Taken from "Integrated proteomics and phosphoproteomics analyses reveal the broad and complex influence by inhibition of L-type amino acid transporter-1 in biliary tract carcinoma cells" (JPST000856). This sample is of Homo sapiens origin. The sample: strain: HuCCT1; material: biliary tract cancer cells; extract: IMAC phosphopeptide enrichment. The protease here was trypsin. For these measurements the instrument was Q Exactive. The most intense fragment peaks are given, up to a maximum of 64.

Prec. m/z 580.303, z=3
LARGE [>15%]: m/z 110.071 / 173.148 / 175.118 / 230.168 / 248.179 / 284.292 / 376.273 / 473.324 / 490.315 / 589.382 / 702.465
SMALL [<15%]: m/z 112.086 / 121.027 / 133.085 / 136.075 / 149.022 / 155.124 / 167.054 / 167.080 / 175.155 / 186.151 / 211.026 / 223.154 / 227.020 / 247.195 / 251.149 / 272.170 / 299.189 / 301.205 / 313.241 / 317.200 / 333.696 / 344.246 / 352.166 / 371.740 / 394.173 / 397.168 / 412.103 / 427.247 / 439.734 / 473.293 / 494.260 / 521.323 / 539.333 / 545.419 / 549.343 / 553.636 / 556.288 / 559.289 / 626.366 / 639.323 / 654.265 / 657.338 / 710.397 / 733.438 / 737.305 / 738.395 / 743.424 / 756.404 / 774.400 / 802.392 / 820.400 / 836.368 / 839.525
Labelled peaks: 376.273 (y1+ +K[TMT6plex]), 490.315 (y2+ +N), 589.382 (y3+ +V), 702.465 (y4+ +L), 839.525 (y5+ +H), 397.168 (b1+ +[TMT6plex]-S[Phospho]), 654.265 (b3+ +QE), 473.293 (y2-NH3+), 427.247 (b2-H3PO4+), 556.288 (b3-H3PO4+), 737.305 (b4-CH4SO+), 802.392 (b5-H3PO4+), 836.368 (b5-CH4SO+), 110.071 (imm. H), 230.168 (cleaved tag)
Rank 1: [TMT6plex]-S[Phospho]QEM[Oxidation]VHLVNK[TMT6plex] (almost certain, 99%)
Explained intensity: 50%; Backbone bonds with an ion: 7 of 9; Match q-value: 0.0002; Protein match: CD44 antigen (CD44, P16070); Position in protein: 706-715; Taxon: Homo sapiens